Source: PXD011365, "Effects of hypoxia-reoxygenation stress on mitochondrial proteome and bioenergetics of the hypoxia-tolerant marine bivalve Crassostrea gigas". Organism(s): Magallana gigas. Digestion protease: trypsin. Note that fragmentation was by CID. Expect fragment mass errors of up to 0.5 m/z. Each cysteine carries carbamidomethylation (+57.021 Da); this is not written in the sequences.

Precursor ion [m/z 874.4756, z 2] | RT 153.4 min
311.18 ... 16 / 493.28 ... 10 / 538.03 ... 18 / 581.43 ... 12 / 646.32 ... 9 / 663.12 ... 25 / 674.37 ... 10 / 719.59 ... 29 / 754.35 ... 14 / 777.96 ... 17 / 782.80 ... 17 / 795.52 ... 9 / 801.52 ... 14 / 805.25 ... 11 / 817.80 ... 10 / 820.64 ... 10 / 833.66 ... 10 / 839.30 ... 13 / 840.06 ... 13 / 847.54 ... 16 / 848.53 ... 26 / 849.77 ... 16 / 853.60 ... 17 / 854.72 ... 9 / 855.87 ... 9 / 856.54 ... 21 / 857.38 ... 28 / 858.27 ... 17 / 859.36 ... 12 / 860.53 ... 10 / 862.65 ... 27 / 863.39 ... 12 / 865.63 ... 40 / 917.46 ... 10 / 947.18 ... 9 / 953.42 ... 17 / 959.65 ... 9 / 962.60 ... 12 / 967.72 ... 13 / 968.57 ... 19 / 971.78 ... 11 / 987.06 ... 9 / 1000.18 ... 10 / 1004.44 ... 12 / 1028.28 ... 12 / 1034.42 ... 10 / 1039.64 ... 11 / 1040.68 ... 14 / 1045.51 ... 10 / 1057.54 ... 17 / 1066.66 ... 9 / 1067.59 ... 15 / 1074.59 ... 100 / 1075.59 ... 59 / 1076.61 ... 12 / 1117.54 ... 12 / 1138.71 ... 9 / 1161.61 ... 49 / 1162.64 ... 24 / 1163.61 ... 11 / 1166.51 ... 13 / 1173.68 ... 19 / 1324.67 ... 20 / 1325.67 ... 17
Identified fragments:
| m/z | ion |
|---|---|
| 311.18 | b(2) |
| 538.03 | y(10)²⁺ |
| 581.43 | y(11)²⁺ |
| 646.32 | a(5) |
| 674.37 | b(5) |
| 719.59 | y(13)²⁺ |
| 848.53 | y(8) |
| 865.63 | p-H2O²⁺ |
| 1057.54 | y(10)-NH3 |
| 1074.59 | y(10) |
| 1075.59 | y(10) M+1 |
| 1161.61 | y(11) |
| 1162.64 | y(11) M+1 |
| 1324.67 | y(12) |
| 1325.67 | y(12) M+1 |
Match: FYIYSPEPLHALLGK, moderate
Observed mass: 1746.937 Da